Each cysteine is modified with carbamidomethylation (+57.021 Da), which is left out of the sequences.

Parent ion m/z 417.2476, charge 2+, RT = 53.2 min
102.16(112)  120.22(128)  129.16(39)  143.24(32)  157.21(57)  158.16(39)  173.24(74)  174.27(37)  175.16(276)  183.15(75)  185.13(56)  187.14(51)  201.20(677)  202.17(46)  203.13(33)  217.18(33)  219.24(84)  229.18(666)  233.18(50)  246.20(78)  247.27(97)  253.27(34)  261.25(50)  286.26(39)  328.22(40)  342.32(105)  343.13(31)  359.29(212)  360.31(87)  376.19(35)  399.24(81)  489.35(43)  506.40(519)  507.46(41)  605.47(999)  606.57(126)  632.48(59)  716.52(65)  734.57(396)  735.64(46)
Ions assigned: y1+ +R 175.16, y2+ +A 246.20, y3+ +L 359.29, y4+ +F 506.40, y5+ +V 605.47, y6+ +E 734.57, b2+ +VE 229.18, b3+ +V 328.22, y1-H2O+ 157.21, y3-NH3+ 342.32, y4-NH3+ 489.35, y6-H2O+ 716.52, a2+ 201.20, F immonium 120.22, y4+ isotope 507.46, y5+ isotope 606.57, y6+ isotope 735.64
Best candidate: VEVFLAR
Match confidence: 99%
Theoretical neutral mass: 832.4807 Da
Mass error: -0.0 ppm
Matched intensity: 78%
Bonds covered: 6 of 6
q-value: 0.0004
Protein match: Hexagonally packed intermediate-layer surface protein (hpi, P56867)
Protein positions: 290-296
Stretches of unproven order: none

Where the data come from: Enzymatic digestion was performed using trypsin. MS/MS fragmentation: HCD. Fragment m/z values are accurate only to about 0.5.